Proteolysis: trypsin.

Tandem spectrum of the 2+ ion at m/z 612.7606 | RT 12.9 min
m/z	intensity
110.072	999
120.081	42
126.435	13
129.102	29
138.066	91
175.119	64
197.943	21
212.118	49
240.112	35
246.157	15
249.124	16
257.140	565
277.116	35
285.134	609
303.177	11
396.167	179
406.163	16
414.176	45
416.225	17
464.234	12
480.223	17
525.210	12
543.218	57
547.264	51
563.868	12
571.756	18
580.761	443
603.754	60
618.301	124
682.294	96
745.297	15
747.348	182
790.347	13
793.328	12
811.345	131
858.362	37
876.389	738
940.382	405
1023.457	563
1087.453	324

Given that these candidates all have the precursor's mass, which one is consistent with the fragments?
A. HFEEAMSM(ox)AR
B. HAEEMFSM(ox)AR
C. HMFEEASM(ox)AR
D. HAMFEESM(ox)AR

Best fit: A

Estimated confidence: fairly confident
Assigned peaks: Imm-H (110.072); Imm-F (120.081); y1 (175.119); y2 (246.157); int(FE-CO) (249.124); a2 (257.140); int(FE) (277.116); b2 (285.134); b3-H2O (396.167); int(FEE) (406.163); b3 (414.176); y4-CH4SO (416.225); y4 (480.223); b4-H2O (525.210); b4 (543.218); y5-CH4SO (547.264); precursor-CH4SO²⁺ (580.761); precursor-H2O²⁺ (603.754); y6-CH4SO (618.301); y6 (682.294); b6 (745.297); y7-CH4SO (747.348); y7-H2O (793.328); y7 (811.345); y8-CH4SO (876.389); y8 (940.382); y9-CH4SO (1023.457); y9 (1087.453)